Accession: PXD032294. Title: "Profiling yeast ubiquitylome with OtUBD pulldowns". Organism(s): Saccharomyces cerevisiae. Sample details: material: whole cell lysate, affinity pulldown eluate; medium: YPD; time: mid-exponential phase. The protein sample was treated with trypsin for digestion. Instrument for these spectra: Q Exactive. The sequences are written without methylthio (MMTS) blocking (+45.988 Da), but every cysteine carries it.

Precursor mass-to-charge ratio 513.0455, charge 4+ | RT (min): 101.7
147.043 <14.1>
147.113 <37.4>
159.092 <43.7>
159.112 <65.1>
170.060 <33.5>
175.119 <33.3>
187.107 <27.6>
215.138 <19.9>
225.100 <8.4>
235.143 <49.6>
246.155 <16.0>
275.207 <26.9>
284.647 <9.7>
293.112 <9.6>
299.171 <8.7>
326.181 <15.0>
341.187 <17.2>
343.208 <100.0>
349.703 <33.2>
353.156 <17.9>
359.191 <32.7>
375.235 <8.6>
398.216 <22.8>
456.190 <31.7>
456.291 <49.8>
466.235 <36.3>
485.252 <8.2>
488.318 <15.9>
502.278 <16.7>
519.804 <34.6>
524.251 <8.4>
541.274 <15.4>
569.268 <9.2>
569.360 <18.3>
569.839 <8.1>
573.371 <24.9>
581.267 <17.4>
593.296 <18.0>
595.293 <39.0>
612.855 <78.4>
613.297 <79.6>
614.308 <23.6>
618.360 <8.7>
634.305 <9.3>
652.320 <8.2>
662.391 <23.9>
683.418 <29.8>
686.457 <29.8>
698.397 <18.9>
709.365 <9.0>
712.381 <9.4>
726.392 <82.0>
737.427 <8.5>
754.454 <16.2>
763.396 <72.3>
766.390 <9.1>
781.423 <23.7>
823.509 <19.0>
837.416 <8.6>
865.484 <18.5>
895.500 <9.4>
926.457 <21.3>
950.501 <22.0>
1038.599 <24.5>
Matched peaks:
m/z 147.113: y1
m/z 275.207: y2
m/z 573.371: y5
m/z 686.457: y6
m/z 823.509: y7
m/z 1038.599: y9
m/z 519.804: y9++
m/z 612.855: y11++
m/z 662.391: y12++
m/z 398.216: b3
m/z 485.252: b4
m/z 726.392: b6
m/z 595.293: b5-H2O
m/z 709.365: b6-NH3
m/z 698.397: a6
m/z 299.171: internal-LNA
m/z 353.156: internal-HSQ
Candidates: {"LFHSQIVSVTNHLNALKK": "very high, 99%"}
Molecular formula: C93H153N27O25 | Theoretical neutral mass: 2048.1531 Da | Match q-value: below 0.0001 | From protein: Mitofusin FZO1 (FZO1, P38297) | Precursor neutral mass: 2048.153 Da | Order taken from the database: L1-H3, Q5-I6, S8-V9, T10-N11, N14-L16